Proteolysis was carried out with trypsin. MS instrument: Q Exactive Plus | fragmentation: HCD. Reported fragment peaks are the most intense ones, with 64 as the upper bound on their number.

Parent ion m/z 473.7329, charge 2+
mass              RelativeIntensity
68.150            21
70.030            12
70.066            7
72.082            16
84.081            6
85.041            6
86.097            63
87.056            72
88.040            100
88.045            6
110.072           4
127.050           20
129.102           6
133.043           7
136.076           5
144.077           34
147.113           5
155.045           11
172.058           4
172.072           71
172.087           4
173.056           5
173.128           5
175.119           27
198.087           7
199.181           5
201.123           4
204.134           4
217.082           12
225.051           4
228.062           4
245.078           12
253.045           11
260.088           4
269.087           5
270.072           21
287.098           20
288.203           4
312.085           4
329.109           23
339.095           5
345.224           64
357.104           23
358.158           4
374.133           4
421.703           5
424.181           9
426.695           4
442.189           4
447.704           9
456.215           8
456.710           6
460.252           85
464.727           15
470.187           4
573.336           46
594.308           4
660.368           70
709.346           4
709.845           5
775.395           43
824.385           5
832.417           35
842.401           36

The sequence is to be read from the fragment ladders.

A precursor at m/z 473.7329 with charge 2+ means a neutral mass of 945.451 Da.

y ladder as read from the C-terminus, with water plus a proton (19.018) as the base:
y1 175.119: +156.101 = R
y2 288.203: +113.084 = L/I
y3 345.224: +57.021 = G
y4 460.252: +115.028 = D
y5 573.336: +113.084 = L/I
y6 660.368: +87.032 = S
y7 775.395: +115.027 = D
y8 832.417: +57.022 = G
Mass difference, last y ion to MH+: 114.04 = N

b ladder from the N-terminus, baseline proton = 1.007:
b2 172.072: +171.065 = possibly G + N
b3 287.098: +115.026 = D
b4 374.133: +87.035 = S

This spectrum was matched to NGDSLDGLR, which has a computed mass of 945.452 Da. The masses do not tell L from I, so that choice is not read from the ladders.

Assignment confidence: 99%
What each peak is: y1 (175.119), y2 (288.203), y3 (345.224), y4 (460.252), y5 (573.336), y6 (660.368), y7 (775.395), y8 (832.417), b2 (172.072), b3 (287.098), b4 (374.133), b2-NH3 (155.045), b3-H2O (269.087), b3-NH3 (270.072), b4-NH3 (357.104), b5-NH3 (470.187), a1 (87.056), a2 (144.077), p-H2O 2+ (464.727), internal GD (173.056), internal SL-CO (173.128), internal SL (201.123), internal GDS (260.088), imm. L/I (86.097), imm. D (88.040)